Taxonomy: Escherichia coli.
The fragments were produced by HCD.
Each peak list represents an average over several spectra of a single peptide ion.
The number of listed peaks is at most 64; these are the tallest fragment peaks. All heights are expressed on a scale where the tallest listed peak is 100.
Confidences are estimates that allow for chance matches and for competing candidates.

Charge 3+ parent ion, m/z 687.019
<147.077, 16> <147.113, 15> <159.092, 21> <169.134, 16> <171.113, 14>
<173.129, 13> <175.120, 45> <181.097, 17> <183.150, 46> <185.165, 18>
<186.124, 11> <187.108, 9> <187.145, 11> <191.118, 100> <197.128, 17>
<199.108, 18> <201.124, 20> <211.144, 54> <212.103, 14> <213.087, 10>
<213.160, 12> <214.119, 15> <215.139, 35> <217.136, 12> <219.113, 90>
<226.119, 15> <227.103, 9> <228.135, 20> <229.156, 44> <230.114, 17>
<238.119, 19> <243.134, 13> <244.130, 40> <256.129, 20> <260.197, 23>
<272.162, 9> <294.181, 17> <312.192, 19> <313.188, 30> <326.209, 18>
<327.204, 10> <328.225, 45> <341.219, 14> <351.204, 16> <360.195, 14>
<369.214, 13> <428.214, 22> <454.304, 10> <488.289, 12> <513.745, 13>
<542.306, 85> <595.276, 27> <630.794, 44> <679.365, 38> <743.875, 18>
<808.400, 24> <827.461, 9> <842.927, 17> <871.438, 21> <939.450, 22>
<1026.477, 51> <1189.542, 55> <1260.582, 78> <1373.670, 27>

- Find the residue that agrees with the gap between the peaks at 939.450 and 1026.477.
  The gap equals 87.027 and corresponds to serine (S), which has a residue mass of 87.032.

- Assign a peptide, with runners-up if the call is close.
    AFVGPTLIAYSMEHPGAAAR [confident]

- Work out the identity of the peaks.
  191.118: a2, 219.113: b2, 542.306: y6, 1260.582: y12, 1189.542: y11, 1026.477: y10, 328.225: internal TLI, 175.120: y1, 630.794: y12^2, 679.365: y7, 215.139: internal TL, 1373.670: y13, 595.276: y11^2, 808.400: y8, 939.450: y9, 871.438: y17^2, 256.129: internal GPT, 238.119: internal GPT-H2O, 312.192: internal PTL, 743.875: y14^2, 199.108: internal PT, 181.097: internal PT-H2O, 197.128: internal TL-H2O, 842.927: y16^2, 294.181: internal PTL-H2O, 214.119: internal AAA, 226.119: internal PGA, 171.113: internal PT-CO, 513.745: y10^2, 369.214: internal GPTL, 187.145: internal TL-CO

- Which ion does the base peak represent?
  m/z 191.118 corresponds to a2, i.e. the first 2 residues (AF), charge 1+, minus CO.

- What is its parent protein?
  Large ribosomal subunit protein uL10 (rplJ, P0A7J3), residues 75 to 94.

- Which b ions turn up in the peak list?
  b2.

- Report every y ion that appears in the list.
  y1, y6, y7, y8, y9, y10, y11, y12, y13, y14, y16 and y17.